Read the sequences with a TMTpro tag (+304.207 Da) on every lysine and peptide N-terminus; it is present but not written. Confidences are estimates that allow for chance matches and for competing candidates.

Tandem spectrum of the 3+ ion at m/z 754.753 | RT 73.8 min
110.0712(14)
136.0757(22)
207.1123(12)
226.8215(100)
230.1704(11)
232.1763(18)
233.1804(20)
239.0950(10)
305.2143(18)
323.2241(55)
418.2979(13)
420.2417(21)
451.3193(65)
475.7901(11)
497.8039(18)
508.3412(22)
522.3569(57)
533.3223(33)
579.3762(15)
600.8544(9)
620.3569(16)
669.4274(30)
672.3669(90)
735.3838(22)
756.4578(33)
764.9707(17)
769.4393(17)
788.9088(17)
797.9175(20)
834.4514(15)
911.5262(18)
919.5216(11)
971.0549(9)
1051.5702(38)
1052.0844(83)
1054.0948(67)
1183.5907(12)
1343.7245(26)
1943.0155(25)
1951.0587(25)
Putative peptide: RFATITAYDYSFAK (99%)
Modified residues: only the fixed ones | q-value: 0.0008 | Measured neutral mass: 2261.237 Da | Order not fixed by the main ion series: R1-T6, Y8-D9
Annotation:
110.0712(14) n/a
136.0757(22) immonium Y
207.1123(12) n/a
226.8215(100) n/a
230.1704(11) n/a
232.1763(18) n/a
233.1804(20) n/a
239.0950(10) n/a
305.2143(18) whole tag
323.2241(55) n/a
418.2979(13) n/a
420.2417(21) n/a
451.3193(65) y1
475.7901(11) n/a
497.8039(18) b6^2
508.3412(22) n/a
522.3569(57) y2
533.3223(33) b7^2
579.3762(15) n/a
600.8544(9) n/a
620.3569(16) n/a
669.4274(30) y3
672.3669(90) b9^2
735.3838(22) n/a
756.4578(33) y4
764.9707(17) n/a
769.4393(17) n/a
788.9088(17) b11-NH3^2
797.9175(20) n/a
834.4514(15) n/a
911.5262(18) n/a
919.5216(11) y5
971.0549(9) n/a
1051.5702(38) n/a
1052.0844(83) n/a
1054.0948(67) n/a
1183.5907(12) n/a
1343.7245(26) b9
1943.0155(25) n/a
1951.0587(25) n/a

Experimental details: Protease used: trypsin. The experiment used Orbitrap Fusion Lumos as its mass spectrometer.